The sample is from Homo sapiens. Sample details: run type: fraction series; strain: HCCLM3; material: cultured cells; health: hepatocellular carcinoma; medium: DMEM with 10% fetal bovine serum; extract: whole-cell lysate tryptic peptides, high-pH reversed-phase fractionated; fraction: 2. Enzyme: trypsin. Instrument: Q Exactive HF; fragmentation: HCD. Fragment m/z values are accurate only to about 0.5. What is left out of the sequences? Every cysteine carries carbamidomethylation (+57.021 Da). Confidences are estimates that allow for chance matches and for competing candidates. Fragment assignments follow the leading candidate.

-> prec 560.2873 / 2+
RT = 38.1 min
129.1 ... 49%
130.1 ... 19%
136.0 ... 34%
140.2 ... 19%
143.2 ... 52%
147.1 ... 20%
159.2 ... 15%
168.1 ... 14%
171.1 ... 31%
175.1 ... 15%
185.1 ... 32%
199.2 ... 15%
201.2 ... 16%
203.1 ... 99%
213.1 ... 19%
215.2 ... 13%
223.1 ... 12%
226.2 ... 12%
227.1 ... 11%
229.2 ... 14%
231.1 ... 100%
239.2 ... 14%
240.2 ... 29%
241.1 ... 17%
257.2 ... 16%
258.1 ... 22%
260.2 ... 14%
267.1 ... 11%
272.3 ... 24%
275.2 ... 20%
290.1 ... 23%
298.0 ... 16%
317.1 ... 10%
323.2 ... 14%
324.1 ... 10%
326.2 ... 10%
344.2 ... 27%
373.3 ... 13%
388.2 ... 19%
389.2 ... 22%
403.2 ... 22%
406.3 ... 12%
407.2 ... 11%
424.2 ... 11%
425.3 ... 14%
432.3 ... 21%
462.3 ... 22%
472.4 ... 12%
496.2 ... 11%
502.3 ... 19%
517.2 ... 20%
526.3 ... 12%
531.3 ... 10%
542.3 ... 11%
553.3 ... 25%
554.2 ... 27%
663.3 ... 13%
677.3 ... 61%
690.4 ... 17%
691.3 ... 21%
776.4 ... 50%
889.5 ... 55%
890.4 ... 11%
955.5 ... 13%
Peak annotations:
129.1 → y1-H2O
147.1 → y1
203.1 → a2
213.1 → b2-H2O
231.1 → b2
258.1 → y2-NH3
275.2 → y2
326.2 → b3-H2O
344.2 → b3
388.2 → y3
425.3 → b4-H2O
517.2 → y4
677.3 → y5
776.4 → y6
889.5 → y7
890.4 → y7+i
955.5 → b8-H2O
Proposed sequence: TELVCELQK (0.99)
Chemical formula: C47H82N12O17S | Precursor mass error: -3.7 ppm | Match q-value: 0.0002 | From protein: Polyamine-transporting ATPase 13A2 (ATP13A2, Q9NQ11) | Residues: 860-868 | Species: Homo sapiens | Measured neutral mass: 1118.560 Da